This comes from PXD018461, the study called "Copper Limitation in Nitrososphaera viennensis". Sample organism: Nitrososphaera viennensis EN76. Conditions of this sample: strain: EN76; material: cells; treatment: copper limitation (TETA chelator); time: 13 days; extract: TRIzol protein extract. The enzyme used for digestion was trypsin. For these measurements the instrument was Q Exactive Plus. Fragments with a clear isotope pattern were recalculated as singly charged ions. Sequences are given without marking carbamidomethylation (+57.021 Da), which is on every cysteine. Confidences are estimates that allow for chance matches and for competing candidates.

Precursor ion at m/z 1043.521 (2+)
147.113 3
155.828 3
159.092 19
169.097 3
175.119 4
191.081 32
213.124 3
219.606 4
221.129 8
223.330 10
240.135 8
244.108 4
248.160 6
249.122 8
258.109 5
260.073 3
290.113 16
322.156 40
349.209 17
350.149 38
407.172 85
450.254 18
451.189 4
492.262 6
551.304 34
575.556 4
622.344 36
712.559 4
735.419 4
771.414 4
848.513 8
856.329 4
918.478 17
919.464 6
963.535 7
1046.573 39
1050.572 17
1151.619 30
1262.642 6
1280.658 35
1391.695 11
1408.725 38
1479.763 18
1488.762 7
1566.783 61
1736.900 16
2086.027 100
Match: YWGLSAQETSDLIATTTTK 99%
Mods: none
Formula: C92H144N22O33
Calculated monoisotopic mass: 2085.0266 Da
Explained intensity: 77%
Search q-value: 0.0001
Protein: Archaeal A1A0-type ATP synthase, subunit C (atpC, A0A060HTY0)
Position in protein: 225-243
Species: Nitrososphaera viennensis
Neutral mass: 2085.027 Da
Order not fixed by the main ion series: Y1-W2
Fragment matches: {"y1": 147.113, "y2": 248.160, "y3": 349.209, "y4": 450.254, "y5": 551.304, "y6": 622.344, "y7": 735.419, "y8": 848.513, "y9": 963.535, "y10": 1050.572, "y11": 1151.619, "y12": 1280.658, "y13": 1408.725, "y14": 1479.763, "y15": 1566.783, "y17": 1736.900, "b2": 350.149, "b3": 407.172, "y12-H2O": 1262.642, "y13-NH3": 1391.695, "a2": 322.156, "p": 2086.027, "internal-WG": 244.108, "internal-QE": 258.109, "Imm-W": 159.092}